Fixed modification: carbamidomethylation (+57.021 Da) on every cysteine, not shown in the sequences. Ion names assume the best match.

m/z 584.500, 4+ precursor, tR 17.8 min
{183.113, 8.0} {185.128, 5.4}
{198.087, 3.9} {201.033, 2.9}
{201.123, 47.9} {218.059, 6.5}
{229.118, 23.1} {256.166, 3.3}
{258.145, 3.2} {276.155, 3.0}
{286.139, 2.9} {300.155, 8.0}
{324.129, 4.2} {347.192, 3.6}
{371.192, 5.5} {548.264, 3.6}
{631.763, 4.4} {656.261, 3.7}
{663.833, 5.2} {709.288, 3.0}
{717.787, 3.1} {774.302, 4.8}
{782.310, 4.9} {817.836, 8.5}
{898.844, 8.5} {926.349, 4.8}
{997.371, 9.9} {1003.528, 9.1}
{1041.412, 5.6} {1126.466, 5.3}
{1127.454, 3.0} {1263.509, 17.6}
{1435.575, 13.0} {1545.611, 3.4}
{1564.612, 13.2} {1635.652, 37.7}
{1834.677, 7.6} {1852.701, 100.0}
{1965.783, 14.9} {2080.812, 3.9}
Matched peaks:
997.371	y8
817.836	y14²⁺
1834.677	y16-NH3
371.192	b4
782.310	y13²⁺
926.349	y16²⁺
631.763	y10²⁺
548.264	y5
347.192	y3
1545.611	y13-H2O
256.166	b3
258.145	y2-H2O
717.787	y12²⁺
276.155	y2
Proposed peptides:
  AALDLGCAEGDHKCECSNAEK	99%
Mods: only the fixed ones; Backbone bonds with an ion: 11 of 20; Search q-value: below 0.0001; Protein: CFEM domain-containing protein (SMACR_08019, A0A8S8ZT60); Observed mass: 2333.971 Da

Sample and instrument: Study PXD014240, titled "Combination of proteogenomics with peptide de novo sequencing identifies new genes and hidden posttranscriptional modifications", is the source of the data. Biological source: Sordaria macrospora. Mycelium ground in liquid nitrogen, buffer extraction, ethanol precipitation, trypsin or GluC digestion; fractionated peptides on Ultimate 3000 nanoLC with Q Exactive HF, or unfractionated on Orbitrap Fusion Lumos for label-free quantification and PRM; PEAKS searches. Digestion of the proteins employed trypsin.